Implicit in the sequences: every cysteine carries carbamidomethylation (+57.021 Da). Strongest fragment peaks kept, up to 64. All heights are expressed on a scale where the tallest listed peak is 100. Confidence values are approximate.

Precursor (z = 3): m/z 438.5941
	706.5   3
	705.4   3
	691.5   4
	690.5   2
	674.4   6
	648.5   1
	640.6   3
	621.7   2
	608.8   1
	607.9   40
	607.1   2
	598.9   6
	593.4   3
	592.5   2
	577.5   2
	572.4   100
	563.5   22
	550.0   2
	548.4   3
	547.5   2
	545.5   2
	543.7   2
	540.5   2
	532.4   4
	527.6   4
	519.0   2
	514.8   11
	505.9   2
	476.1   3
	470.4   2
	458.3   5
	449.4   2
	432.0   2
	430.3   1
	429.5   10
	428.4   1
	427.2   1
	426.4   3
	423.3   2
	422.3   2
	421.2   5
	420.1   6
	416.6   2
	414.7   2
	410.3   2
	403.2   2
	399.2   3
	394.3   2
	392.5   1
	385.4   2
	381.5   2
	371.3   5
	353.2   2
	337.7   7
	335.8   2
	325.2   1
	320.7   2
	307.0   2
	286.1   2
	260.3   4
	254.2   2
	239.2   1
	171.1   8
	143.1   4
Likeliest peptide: VADIKIPTSEIK
Assignment confidence: very high
Lower-ranked matches: none in contention
Elemental formula: C59H104N14O19
Monoisotopic mass: 1312.7602 Da
Share of listed intensity explained: 60%
From protein: UPF0457 protein SAV2173 (SAV2173, Q931G8)
Position in protein: 18-29
Species: Staphylococcus aureus
Residues the ladder does not order: K5-I6, P7-E10, I11-K12
Identified fragments: a2+ (143.1); b2+ (171.1); y2+ (260.3); b3+ (286.1); b6++ (320.7); b4+ (399.2); y9++ (514.8); y10-H2O++ (563.5); y10++ (572.4); y11++ (607.9); b6+ (640.6); y6+ (674.4)

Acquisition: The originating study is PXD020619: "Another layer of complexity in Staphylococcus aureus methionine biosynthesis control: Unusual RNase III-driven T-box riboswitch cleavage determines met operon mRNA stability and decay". Species of origin: Staphylococcus aureus subsp. aureus str. Newman. Digestion was done with trypsin. How were the ions fragmented? By CID. The fragment scans are low resolution (about ±0.5 m/z).